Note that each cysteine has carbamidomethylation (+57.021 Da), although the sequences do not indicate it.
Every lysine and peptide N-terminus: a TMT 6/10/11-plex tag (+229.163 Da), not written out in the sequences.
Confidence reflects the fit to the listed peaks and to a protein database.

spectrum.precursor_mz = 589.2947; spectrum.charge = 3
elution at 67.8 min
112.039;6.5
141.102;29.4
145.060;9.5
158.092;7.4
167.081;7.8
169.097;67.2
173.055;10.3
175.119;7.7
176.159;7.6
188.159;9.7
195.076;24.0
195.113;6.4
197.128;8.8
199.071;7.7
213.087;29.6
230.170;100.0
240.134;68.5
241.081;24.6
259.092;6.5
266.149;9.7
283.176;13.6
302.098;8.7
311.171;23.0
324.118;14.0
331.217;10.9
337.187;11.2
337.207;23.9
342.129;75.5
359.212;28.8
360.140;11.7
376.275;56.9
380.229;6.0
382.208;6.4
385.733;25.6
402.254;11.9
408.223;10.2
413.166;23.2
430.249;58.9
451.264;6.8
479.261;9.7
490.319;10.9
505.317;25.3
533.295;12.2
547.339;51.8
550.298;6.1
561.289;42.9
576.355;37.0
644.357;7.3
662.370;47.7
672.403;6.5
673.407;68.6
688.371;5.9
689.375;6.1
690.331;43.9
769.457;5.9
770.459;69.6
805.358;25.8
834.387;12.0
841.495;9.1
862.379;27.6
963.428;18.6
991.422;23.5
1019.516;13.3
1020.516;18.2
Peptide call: EAMEDGEIDGNK
ID confidence: 0.99
Other candidates: n/a
Mods: only the fixed ones; Formula: C67[13C]8H122N16[15N]2O28S; Error: +1.0 ppm; Explained intensity: 41%; Bonds covered: 11 of 11; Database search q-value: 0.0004; Species: Homo sapiens; Measured neutral mass: 1764.862 Da; Order not shown by the fragments: none
Assignments: 230.170 cleaved tag, 430.249 b2, 376.275 y1, 547.339 y3, 662.370 y4, 690.331 b4, 561.289 b3, 359.212 b1, 862.379 b6, 805.358 b5, 991.422 b7, 963.428 a7, 533.295 a3, 834.387 a6, 402.254 a2, 331.217 a1, 490.319 y2, 302.098 internal EDG, 644.357 y4-H2O

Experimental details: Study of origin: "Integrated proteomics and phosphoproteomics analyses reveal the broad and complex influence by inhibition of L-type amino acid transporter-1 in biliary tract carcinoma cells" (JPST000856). Material from Homo sapiens was analysed. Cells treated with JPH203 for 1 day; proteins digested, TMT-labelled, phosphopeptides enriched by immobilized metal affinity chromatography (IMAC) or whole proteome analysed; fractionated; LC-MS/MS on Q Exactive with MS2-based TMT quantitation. Sample conditions: strain: KKU-213; material: biliary tract cancer cells; extract: whole proteome. The proteins were cleaved with trypsin. What were the spectra measured on? Q Exactive.